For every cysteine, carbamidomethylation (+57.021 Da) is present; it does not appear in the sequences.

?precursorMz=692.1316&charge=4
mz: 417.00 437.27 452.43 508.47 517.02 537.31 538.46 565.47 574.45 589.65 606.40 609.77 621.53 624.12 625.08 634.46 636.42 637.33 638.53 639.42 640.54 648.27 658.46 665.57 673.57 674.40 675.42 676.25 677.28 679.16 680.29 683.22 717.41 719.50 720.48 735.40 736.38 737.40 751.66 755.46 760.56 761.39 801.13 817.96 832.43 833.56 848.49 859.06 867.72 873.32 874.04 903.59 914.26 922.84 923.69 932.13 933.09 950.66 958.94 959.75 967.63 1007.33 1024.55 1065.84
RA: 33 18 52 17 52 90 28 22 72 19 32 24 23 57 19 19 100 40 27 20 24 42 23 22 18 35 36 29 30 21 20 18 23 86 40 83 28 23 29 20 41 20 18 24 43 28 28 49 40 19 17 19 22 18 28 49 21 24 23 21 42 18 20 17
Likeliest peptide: [Delta:H(2)C(2)]-AGKPLLIIAEDVEGEALATLVVNTM[Oxidation]R
Reliability: 35%
Observed mass: 2764.497 Da
Interpreted peaks:
b8++: 417.00
b9++: 452.43
b10++: 517.02
y4: 537.31
y4 13C: 538.46
b11++: 574.45
b6: 606.40
b12++: 624.12
y5: 636.42
y5 13C: 637.33
b7: 719.50
b7 13C: 720.48
y6: 735.40
y6 13C: 736.38
y14++: 760.56
y7: 848.49
y16++: 867.72
b9: 903.59
y17++: 932.13
b19-H2O++: 950.66
y18++: 967.63
b21++: 1065.84

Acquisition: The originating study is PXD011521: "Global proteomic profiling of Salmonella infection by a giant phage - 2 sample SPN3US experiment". The protein sample was treated with trypsin for digestion. For these measurements the instrument was LTQ Orbitrap Velos. MS2 resolution: low (0.5 m/z tolerance).